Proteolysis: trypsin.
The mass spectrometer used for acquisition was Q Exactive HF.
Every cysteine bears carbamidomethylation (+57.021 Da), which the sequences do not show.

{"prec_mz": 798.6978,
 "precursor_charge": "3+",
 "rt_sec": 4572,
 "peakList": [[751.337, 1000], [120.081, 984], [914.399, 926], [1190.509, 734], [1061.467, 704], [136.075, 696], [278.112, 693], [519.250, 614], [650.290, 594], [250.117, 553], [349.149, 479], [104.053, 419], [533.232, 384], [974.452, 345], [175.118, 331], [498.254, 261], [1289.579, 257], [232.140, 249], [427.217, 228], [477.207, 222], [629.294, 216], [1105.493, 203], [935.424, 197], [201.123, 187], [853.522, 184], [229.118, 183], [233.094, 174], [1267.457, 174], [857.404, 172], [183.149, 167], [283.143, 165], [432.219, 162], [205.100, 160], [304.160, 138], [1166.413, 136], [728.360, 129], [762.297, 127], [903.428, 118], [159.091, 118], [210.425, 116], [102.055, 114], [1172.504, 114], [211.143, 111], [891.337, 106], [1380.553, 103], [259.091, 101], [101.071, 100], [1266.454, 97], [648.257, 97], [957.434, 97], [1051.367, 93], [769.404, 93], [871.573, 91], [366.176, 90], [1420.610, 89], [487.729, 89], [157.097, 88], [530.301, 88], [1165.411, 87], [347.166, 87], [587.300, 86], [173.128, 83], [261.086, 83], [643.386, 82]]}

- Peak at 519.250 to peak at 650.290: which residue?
  The separation is 131.040, consistent with methionine (M) at residue mass 131.040.

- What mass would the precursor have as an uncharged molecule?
  A neutral mass of 2393.072 Da follows from (m/z − 1.00728) × 3.

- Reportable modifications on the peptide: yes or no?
  No reportable modification.

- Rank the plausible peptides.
  - NYAQPLTDAMVEFYTMSQER (almost certain, 99%)

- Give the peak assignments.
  [(751.337, "y6"), (120.081, "imm F"), (914.399, "y7"), (1190.509, "y9"), (1061.467, "y8"), (136.075, "imm Y"), (278.112, "b2"), (519.250, "y4"), (650.290, "y5"), (250.117, "a2"), (349.149, "b3"), (104.053, "imm M"), (974.452, "b9"), (175.118, "y1"), (498.254, "internal PLTDA"), (1289.579, "y10"), (427.217, "internal PLTD"), (477.207, "b4"), (629.294, "internal PLTDAM"), (1105.493, "b10"), (201.123, "internal VE-CO"), (229.118, "internal VE"), (233.094, "internal TM"), (183.149, "internal PL-CO"), (432.219, "y3"), (205.100, "internal TM-CO"), (304.160, "y2"), (102.055, "imm E"), (1172.504, "y9-H2O"), (211.143, "internal PL"), (101.071, "imm Q"), (957.434, "b9-NH3"), (1420.610, "y11"), (261.086, "b2-NH3")]

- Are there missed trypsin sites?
  It has none.

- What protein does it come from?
  Dynein heavy chain, cytoplasmic (LOC116299720, A0A6P8I8B9, Actinia tenebrosa), residues 2758 to 2777.

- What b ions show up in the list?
  b2, b3, b4, b9 and b10.